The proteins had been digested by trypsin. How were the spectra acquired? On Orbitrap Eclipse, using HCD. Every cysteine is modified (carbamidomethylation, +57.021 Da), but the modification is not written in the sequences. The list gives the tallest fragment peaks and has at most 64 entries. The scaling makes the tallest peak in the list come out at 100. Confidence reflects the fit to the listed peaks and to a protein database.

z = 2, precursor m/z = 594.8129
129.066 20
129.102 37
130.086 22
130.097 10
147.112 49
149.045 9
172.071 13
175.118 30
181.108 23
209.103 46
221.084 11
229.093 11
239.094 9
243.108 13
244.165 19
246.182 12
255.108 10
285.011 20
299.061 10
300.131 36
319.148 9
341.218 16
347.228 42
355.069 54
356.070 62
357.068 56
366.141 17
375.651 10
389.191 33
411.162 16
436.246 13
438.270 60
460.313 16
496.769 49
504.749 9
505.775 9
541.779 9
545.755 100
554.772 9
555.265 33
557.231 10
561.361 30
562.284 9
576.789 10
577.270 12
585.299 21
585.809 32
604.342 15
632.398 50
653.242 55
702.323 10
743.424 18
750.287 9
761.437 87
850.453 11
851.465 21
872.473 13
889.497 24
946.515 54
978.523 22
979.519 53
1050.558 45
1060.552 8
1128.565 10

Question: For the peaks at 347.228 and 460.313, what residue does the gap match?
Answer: The spacing of 113.085 matches leucine or isoleucine (L/I), whose residue mass is 113.084.

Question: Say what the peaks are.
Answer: [(147.112, "y1 +K"), (246.182, "y2 +V"), (347.228, "y3 +T"), (460.313, "y4 +I"), (561.361, "y5 +T"), (632.398, "y6 +A"), (761.437, "y7 +E"), (889.497, "y8 +Q"), (946.515, "y9 +G"), (1060.552, "y10 +N"), (129.066, "b2 +AG"), (243.108, "b3 +N"), (300.131, "b4 +G"), (557.231, "b6 +QE"), (129.102, "y1-H2O"), (130.086, "y1-NH3"), (743.424, "y7-H2O"), (872.473, "y8-NH3"), (436.246, "y8-H2O(2+)"), (411.162, "b5-NH3"), (585.809, "precursor-H2O(2+)"), (229.093, "internal GNG")]

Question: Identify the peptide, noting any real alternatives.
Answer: AGNGQEATITVK
Estimated confidence: 0.99

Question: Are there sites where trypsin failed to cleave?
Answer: No.

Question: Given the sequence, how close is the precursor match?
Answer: The theoretical value, m/z 594.8146, yields a relative error of -2.8 ppm.